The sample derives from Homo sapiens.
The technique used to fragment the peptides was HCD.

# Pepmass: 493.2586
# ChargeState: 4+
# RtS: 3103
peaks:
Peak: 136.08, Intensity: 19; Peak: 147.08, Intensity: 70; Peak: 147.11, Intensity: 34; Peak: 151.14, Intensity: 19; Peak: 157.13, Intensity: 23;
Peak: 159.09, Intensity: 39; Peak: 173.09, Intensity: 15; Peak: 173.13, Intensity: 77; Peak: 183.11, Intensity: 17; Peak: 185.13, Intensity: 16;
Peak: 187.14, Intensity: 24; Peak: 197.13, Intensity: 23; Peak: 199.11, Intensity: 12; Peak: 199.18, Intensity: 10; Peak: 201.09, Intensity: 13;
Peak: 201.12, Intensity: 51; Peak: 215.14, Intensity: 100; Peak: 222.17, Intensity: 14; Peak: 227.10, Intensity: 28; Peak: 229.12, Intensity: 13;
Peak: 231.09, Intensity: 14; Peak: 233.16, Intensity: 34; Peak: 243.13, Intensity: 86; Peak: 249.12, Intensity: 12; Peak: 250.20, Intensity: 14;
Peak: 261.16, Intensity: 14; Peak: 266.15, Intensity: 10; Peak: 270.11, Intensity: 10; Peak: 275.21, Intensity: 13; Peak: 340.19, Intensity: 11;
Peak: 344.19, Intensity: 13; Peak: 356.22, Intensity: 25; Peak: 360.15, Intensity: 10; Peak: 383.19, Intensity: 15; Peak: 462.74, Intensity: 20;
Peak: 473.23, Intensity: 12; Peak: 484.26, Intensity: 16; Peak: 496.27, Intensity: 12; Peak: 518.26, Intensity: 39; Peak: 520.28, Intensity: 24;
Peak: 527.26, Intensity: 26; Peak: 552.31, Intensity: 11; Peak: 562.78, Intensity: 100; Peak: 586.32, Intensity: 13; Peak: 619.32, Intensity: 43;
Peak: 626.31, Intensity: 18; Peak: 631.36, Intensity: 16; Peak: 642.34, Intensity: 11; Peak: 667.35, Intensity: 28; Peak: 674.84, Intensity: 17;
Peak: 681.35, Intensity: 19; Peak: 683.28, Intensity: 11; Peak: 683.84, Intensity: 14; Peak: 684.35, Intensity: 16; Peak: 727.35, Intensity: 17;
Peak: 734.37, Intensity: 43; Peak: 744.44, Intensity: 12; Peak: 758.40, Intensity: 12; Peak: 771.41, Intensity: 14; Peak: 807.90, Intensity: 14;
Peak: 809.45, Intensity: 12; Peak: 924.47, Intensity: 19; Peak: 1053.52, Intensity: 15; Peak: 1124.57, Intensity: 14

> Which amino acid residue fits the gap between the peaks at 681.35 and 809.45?
The distance between the peaks is 128.10, which fits the residue mass of lysine (K), 128.09.

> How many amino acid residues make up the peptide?
The peptide is 16 residues long.

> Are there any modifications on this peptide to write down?
The answer is no.

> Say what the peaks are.
147.11 [y1 +K], 275.21 [y2 +K], 552.31 [y4 +NY], 681.35 [y5 +E], 809.45 [y6 +K], 924.47 [y7 +D], 462.74 [y7++], 1053.52 [y8 +E], 527.26 [y8++], 562.78 [y9++ +A], 619.32 [y10++ +L], 734.37 [y12++ +TE], 807.90 [y13++ +F], 243.13 [b2 +LE], 356.22 [b3 +L], 518.26 [y8-H2O++], 674.84 [y11-H2O++], 586.32 [b5-H2O], 215.14 [a2], 157.13 [internal LA-CO], 173.09 [internal AE-CO], 185.13 [internal LA], 201.09 [internal AE], 233.16 [internal LF-CO], 249.12 [internal FT], 261.16 [internal LF], 136.08 [Y immonium]

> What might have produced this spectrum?
LELFTELAEDKENYKK, very high

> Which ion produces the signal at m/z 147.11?
Peak m/z 147.11 -> y1: the last residue (K), charge 1+.

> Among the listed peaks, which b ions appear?
b2 and b3.